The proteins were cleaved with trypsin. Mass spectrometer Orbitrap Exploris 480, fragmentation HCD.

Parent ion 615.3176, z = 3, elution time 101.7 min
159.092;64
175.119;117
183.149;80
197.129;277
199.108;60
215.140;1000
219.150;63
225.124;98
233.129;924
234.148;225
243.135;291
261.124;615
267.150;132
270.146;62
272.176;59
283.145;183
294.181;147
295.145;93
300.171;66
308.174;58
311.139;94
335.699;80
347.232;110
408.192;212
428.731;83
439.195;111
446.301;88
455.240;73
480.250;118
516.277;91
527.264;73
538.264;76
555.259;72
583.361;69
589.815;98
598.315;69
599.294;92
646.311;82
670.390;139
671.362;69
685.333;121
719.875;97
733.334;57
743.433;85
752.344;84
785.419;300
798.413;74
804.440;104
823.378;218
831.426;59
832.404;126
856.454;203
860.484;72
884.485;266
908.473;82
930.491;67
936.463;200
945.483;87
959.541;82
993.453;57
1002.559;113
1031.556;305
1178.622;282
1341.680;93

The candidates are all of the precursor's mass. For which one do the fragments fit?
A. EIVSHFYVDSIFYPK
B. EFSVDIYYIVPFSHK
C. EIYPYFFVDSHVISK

C, EIYPYFFVDSHVISK.

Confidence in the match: 99%
Fragment annotation: 215.140 (a2), 225.124 (b2-H2O), 234.148 (y2), 243.135 (b2), 335.699 (y6²⁺), 347.232 (y3), 408.192 (internal-PYF), 439.195 (internal-VDSH), 446.301 (y4), 480.250 (y12³⁺), 516.277 (y9²⁺), 555.259 (internal-PYFF), 583.361 (y5), 589.815 (y10²⁺), 670.390 (y6), 719.875 (y12²⁺), 785.419 (y7), 884.485 (y8), 1031.556 (y9), 1178.622 (y10), 1341.680 (y11)